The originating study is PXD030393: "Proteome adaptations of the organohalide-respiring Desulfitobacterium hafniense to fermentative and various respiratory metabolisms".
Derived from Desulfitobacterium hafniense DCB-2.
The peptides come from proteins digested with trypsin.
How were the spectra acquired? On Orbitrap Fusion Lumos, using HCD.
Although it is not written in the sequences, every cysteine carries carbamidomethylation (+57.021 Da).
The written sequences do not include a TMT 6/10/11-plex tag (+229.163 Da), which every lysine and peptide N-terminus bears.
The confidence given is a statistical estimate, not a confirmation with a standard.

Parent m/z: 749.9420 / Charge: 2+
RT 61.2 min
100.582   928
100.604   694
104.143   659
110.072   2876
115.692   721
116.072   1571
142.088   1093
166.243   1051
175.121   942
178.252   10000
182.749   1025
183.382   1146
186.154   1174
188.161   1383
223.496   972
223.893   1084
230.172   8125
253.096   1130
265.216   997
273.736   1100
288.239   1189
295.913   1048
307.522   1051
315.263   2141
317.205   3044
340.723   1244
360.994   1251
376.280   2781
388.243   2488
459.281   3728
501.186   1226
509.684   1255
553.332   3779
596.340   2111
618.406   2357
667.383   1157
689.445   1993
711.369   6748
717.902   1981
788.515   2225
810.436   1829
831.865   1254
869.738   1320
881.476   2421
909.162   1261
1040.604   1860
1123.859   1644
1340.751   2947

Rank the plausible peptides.
1) SAAHDVALEK | 99%

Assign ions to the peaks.
230.172: intact tag
711.369: b5
459.281: b3
317.205: b1
110.072: imm H
376.280: y1
388.243: b2
881.476: b7
618.406: y3
788.515: y5
596.340: b4
689.445: y4
1040.604: y7
810.436: b6

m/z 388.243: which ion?
m/z 388.243 is labelled b2, which refers to the first 2 residues (SA), charge 1+.

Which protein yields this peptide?
DUF3786 domain-containing protein (Dhaf_3721, B8FRH7), residues 4 to 13.